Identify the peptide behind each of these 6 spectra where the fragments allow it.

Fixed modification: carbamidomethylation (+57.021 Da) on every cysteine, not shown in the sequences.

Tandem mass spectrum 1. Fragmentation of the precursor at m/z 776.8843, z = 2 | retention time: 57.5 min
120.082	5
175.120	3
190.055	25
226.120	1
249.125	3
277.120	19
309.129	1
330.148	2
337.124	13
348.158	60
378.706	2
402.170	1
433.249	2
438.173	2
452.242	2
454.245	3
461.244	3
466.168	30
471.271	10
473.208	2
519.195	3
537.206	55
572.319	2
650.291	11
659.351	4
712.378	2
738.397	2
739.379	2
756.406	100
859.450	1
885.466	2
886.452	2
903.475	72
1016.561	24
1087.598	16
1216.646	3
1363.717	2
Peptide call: (ac)-M(ox)FEAIFPSTPQAR
Confidence: high
Mass error: +9.6 ppm
Annotated peaks:
120.082	5	F immonium
175.120	3	y1
190.055	25	b1
226.120	1	int PQ
249.125	3	int FE-CO
277.120	19	int FE
309.129	1	a2
330.148	2	int FEA-H2O
337.124	13	b2
348.158	60	int FEA
378.706	2	y7²⁺
402.170	1	b3-CH4SO
433.249	2	n/a
438.173	2	a3
452.242	2	y8²⁺
454.245	3	y4-NH3
461.244	3	int FEAI
466.168	30	b3
471.271	10	y4
473.208	2	b4-CH4SO
519.195	3	b4-H2O
537.206	55	b4
572.319	2	y5
650.291	11	b5
659.351	4	y6
712.378	2	n/a
738.397	2	y7-H2O
739.379	2	y7-NH3
756.406	100	y7
859.450	1	n/a
885.466	2	y8-H2O
886.452	2	y8-NH3
903.475	72	y8
1016.561	24	y9
1087.598	16	y10
1216.646	3	y11
1363.717	2	y12

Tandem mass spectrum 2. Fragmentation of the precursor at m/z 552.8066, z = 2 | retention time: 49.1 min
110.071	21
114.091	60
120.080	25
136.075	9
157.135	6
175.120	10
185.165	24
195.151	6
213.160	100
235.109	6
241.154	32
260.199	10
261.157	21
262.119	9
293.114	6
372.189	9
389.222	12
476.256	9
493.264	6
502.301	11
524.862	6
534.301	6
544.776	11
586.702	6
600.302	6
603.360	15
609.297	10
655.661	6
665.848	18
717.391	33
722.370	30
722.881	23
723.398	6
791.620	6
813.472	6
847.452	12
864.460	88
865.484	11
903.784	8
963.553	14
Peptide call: (ac)-VVFNTLQGGK
Confidence: fairly high
Mass error: +1.0 ppm
Annotated peaks:
110.071	21	n/a
114.091	60	a1
120.080	25	F immonium
136.075	9	n/a
157.135	6	n/a
175.120	10	n/a
185.165	24	n/a
195.151	6	n/a
213.160	100	a2
235.109	6	n/a
241.154	32	b2
260.199	10	n/a
261.157	21	y3
262.119	9	int FN
293.114	6	n/a
372.189	9	y4-NH3
389.222	12	n/a
476.256	9	int FNTL
493.264	6	n/a
502.301	11	y5
524.862	6	n/a
534.301	6	n/a
544.776	11	n/a
586.702	6	n/a
600.302	6	n/a
603.360	15	n/a
609.297	10	n/a
655.661	6	n/a
665.848	18	n/a
717.391	33	y7
722.370	30	n/a
722.881	23	n/a
723.398	6	n/a
791.620	6	n/a
813.472	6	n/a
847.452	12	n/a
864.460	88	y8
865.484	11	n/a
903.784	8	n/a
963.553	14	n/a

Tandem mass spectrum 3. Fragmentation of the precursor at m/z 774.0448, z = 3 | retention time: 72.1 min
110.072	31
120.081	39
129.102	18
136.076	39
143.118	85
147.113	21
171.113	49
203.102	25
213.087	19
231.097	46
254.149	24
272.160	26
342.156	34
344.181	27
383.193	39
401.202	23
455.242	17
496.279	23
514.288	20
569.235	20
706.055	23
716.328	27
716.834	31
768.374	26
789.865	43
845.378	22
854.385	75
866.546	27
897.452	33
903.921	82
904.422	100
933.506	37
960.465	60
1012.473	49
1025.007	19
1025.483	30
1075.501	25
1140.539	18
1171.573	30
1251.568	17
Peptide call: GLTELVEFYQQN(deam)SLKDCFK
Confidence: high
Mass error: +1.4 ppm
Annotated peaks:
110.072	31	n/a
120.081	39	F immonium
129.102	18	y1-H2O
136.076	39	Y immonium
143.118	85	a2
147.113	21	y1
171.113	49	b2
203.102	25	int TE-CO
213.087	19	int TE-H2O
231.097	46	int TE
254.149	24	b3-H2O
272.160	26	b3
342.156	34	n/a
344.181	27	int LTE
383.193	39	b4-H2O
401.202	23	b4
455.242	17	n/a
496.279	23	b5-H2O
514.288	20	b5
569.235	20	y4
706.055	23	n/a
716.328	27	y11²⁺
716.834	31	y11²⁺ M+1
768.374	26	precursor-NH3³⁺
789.865	43	y12²⁺
845.378	22	y13-H2O²⁺
854.385	75	y13²⁺
866.546	27	n/a
897.452	33	y7
903.921	82	y14²⁺
904.422	100	y14²⁺ M+1
933.506	37	n/a
960.465	60	y15²⁺
1012.473	49	y8
1025.007	19	n/a
1025.483	30	n/a
1075.501	25	y17²⁺
1140.539	18	y9
1171.573	30	n/a
1251.568	17	y10-NH3

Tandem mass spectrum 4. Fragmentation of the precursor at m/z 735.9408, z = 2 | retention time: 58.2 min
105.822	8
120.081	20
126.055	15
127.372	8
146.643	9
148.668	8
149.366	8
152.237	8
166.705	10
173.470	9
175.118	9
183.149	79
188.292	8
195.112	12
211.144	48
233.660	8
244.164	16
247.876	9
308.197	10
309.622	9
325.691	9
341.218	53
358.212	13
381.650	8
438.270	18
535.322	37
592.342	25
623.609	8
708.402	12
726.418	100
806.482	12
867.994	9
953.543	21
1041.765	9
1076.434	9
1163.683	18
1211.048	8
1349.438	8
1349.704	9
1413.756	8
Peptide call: PLPPLFTLGPPPPK
Confidence: high
Mass error: +1.6 ppm
Annotated peaks:
105.822	8	n/a
120.081	20	F immonium
126.055	15	n/a
127.372	8	n/a
146.643	9	n/a
148.668	8	n/a
149.366	8	n/a
152.237	8	n/a
166.705	10	n/a
173.470	9	n/a
175.118	9	n/a
183.149	79	a2
188.292	8	n/a
195.112	12	int PP
211.144	48	b2
233.660	8	n/a
244.164	16	y2
247.876	9	n/a
308.197	10	b3
309.622	9	n/a
325.691	9	n/a
341.218	53	y3
358.212	13	int PLF
381.650	8	n/a
438.270	18	y4
535.322	37	y5
592.342	25	y6
623.609	8	n/a
708.402	12	n/a
726.418	100	n/a
806.482	12	y8
867.994	9	n/a
953.543	21	y9
1041.765	9	n/a
1076.434	9	n/a
1163.683	18	y11
1211.048	8	n/a
1349.438	8	n/a
1349.704	9	n/a
1413.756	8	n/a

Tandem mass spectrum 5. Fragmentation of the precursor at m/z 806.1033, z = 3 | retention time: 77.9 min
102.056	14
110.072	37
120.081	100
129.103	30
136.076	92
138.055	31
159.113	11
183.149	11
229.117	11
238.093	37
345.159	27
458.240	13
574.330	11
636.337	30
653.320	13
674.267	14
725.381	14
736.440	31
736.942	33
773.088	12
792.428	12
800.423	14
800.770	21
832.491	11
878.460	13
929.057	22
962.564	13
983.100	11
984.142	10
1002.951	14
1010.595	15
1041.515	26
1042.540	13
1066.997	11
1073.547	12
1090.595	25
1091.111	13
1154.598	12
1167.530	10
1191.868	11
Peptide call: (carb)-GHCYLLSAPGPHALLLVTQLGR
Confidence: low
Annotated peaks:
102.056	14	n/a
110.072	37	H immonium
120.081	100	n/a
129.103	30	n/a
136.076	92	Y immonium
138.055	31	n/a
159.113	11	n/a
183.149	11	n/a
229.117	11	n/a
238.093	37	b2
345.159	27	n/a
458.240	13	n/a
574.330	11	y5
636.337	30	n/a
653.320	13	n/a
674.267	14	b5
725.381	14	n/a
736.440	31	y14²⁺
736.942	33	y14²⁺ M+1
773.088	12	n/a
792.428	12	n/a
800.423	14	precursor-NH3³⁺
800.770	21	n/a
832.491	11	n/a
878.460	13	n/a
929.057	22	n/a
962.564	13	n/a
983.100	11	n/a
984.142	10	n/a
1002.951	14	n/a
1010.595	15	n/a
1041.515	26	n/a
1042.540	13	n/a
1066.997	11	n/a
1073.547	12	n/a
1090.595	25	n/a
1091.111	13	n/a
1154.598	12	n/a
1167.530	10	n/a
1191.868	11	n/a

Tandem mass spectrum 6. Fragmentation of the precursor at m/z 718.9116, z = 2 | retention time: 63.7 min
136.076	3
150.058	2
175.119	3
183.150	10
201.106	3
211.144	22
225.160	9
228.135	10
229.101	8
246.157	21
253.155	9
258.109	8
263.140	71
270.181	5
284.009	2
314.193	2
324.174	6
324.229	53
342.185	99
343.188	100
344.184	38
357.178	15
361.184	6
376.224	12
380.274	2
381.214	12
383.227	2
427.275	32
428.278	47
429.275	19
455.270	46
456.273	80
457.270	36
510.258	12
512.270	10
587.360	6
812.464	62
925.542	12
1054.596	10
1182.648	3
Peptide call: (ac)-IVQELPQLLDAR
Confidence: fairly high
Mass error: +3.6 ppm
Annotated peaks:
136.076	3	n/a
150.058	2	n/a
175.119	3	y1
183.150	10	n/a
201.106	3	n/a
211.144	22	n/a
225.160	9	n/a
228.135	10	n/a
229.101	8	n/a
246.157	21	y2
253.155	9	n/a
258.109	8	n/a
263.140	71	n/a
270.181	5	n/a
284.009	2	n/a
314.193	2	n/a
324.174	6	n/a
324.229	53	n/a
342.185	99	n/a
343.188	100	n/a
344.184	38	n/a
357.178	15	n/a
361.184	6	y3
376.224	12	n/a
380.274	2	n/a
381.214	12	n/a
383.227	2	b3
427.275	32	n/a
428.278	47	n/a
429.275	19	n/a
455.270	46	n/a
456.273	80	n/a
457.270	36	n/a
510.258	12	n/a
512.270	10	b4
587.360	6	y5
812.464	62	y7
925.542	12	y8
1054.596	10	y9
1182.648	3	y10

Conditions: organism=Homo sapiens. Digest: trypsin. Fragmentation mode: HCD.